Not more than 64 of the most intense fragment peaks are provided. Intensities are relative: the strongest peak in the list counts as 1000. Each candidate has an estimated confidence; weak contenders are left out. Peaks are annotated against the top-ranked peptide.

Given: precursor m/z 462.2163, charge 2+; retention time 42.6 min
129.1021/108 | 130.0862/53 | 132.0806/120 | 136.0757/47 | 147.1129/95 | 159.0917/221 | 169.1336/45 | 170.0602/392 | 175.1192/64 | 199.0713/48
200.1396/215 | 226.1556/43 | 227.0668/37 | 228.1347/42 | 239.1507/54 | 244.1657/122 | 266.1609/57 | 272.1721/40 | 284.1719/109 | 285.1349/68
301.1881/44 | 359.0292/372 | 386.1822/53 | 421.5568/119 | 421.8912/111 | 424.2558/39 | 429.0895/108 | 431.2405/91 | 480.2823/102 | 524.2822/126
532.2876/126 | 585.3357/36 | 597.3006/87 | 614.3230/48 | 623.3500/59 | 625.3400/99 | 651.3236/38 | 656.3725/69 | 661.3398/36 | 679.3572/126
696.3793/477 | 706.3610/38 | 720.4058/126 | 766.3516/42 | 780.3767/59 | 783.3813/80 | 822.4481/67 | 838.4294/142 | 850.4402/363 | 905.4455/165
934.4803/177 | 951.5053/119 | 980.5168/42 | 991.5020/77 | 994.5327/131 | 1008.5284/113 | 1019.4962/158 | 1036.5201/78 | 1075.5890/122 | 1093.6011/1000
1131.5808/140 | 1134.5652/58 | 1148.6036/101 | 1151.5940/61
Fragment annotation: 147.1129 -> y1 +K; 284.1719 -> y2 +H; 431.2405 -> y3 +F; 532.2876 -> y4 +T; 679.3572 -> y5 +F; 129.1021 -> y1-H2O; 130.0862 -> y1-NH3; 266.1609 -> y2-H2O; 661.3398 -> y5-H2O; 227.0668 -> b2-H2O
Best match: EDFTFHK, 0.90
Modifications: none; Chemical formula: C43H58N10O13; Explained intensity: 11%; Backbone bonds with an ion: 5 of 6; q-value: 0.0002; Precursor neutral mass: 922.418 Da

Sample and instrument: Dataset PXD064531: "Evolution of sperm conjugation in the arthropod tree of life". Sample details: organism: Cuerna striata; material: spermatostyles (pooled from several males); extract: SDS-PAGE gel slice, in-gel tryptic digest; fraction: gel slice 3. The protein sample was treated with trypsin for digestion. Mass spectrometer used: Orbitrap Fusion Lumos.